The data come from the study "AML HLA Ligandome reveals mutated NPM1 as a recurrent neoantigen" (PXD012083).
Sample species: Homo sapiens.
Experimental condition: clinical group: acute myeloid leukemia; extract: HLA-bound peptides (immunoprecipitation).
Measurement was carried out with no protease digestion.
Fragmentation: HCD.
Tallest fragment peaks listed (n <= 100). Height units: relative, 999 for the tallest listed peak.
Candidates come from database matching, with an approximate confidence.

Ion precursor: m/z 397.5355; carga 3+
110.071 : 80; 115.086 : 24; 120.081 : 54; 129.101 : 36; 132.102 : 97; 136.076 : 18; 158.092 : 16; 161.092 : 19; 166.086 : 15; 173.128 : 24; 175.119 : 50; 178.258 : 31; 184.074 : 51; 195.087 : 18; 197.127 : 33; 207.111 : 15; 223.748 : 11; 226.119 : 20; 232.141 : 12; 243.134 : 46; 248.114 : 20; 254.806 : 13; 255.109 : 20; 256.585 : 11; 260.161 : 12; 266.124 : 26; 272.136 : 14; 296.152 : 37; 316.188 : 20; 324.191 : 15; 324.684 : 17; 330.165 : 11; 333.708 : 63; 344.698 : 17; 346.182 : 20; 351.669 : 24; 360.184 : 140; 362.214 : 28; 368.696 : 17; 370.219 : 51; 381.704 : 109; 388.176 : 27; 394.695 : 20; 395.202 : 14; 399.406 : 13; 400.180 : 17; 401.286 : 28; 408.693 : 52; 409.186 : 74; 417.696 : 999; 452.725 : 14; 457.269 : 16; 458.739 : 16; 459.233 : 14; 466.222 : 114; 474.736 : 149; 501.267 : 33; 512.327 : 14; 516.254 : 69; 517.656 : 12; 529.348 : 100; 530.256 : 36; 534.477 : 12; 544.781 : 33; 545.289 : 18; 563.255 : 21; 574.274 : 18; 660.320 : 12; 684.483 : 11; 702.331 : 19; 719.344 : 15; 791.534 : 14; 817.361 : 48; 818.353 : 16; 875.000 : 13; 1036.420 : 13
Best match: DRYRQDPQL - very strong
PTMs: none; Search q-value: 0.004; Precursor neutral mass: 1189.585 Da; Order not shown by the fragments: D1-R2, Y3-R4
Identified fragments:
y(1) 132.102
y(2) 260.161
b(2) 272.136
b(4)++ 296.152
b(5)++ 360.184
b(6)++ 417.696
b(7)++ 466.222
b(8)++ 530.256
y(2)-NH3 243.134
b(2)-NH3 255.109
b(4)-NH3 574.274
b(5)-NH3 702.331
b(5)-NH3++ 351.669
b(6)-NH3 817.361
b(6)-H2O++ 408.693
b(6)-NH3++ 409.186
internal PQ 226.119
internal YRQD 563.255
imm. Y 136.076